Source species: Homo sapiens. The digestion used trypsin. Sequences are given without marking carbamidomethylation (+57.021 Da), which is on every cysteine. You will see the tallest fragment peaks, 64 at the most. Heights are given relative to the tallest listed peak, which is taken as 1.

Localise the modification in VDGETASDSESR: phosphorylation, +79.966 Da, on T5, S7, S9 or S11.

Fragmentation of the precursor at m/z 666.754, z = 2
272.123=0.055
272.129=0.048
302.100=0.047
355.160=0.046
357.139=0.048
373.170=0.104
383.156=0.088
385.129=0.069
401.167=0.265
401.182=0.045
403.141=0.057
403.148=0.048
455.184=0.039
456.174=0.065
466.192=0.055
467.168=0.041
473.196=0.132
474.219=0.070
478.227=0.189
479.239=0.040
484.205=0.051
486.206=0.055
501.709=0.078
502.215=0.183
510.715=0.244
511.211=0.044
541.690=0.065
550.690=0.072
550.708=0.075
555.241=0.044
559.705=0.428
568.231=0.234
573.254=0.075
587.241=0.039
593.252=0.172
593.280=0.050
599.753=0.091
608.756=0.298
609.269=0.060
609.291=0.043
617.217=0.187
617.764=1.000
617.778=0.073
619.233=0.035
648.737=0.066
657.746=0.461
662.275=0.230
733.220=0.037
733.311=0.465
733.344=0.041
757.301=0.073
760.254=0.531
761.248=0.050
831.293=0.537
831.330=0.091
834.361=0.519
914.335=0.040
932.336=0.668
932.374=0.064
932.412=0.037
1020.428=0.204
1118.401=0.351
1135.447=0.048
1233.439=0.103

ion(s): b5 at 502.215, y6 at 760.254 and y7 at 831.293 | fits: S7 | does not fit: T5. Take y4 at 478.227 and y5 at 593.252: this evidence fits S7 and not S9. y4 at 478.227 and y5 at 593.252: consistent with S7, not with S11. So it is S7: VDGETAS[+79.9663]DSESR.

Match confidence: 99%
Identified fragments: 272.123 (b3), 302.100 (internal DGE), 373.170 (a4), 383.156 (b4-H2O), 401.167 (b4), 403.148 (internal DGET), 474.219 (a5), 478.227 (y4), 484.205 (b5-H2O), 502.215 (b5), 510.715 (y10-H3PO4++), 550.690 (y10-H2O++), 555.241 (b6-H2O), 559.705 (y10++), 568.231 (y11-H3PO4++), 573.254 (b6), 593.252 (y5), 617.217 (y11++), 617.764 (prec-H3PO4++), 657.746 (prec-H2O++), 662.275 (y6-H3PO4), 733.311 (y7-H3PO4), 757.301 (b8-H3PO4), 760.254 (y6), 831.293 (y7), 834.361 (y8-H3PO4), 914.335 (y8-H2O), 932.336 (y8), 1020.428 (y10-H3PO4), 1118.401 (y10), 1135.447 (y11-H3PO4), 1233.439 (y11)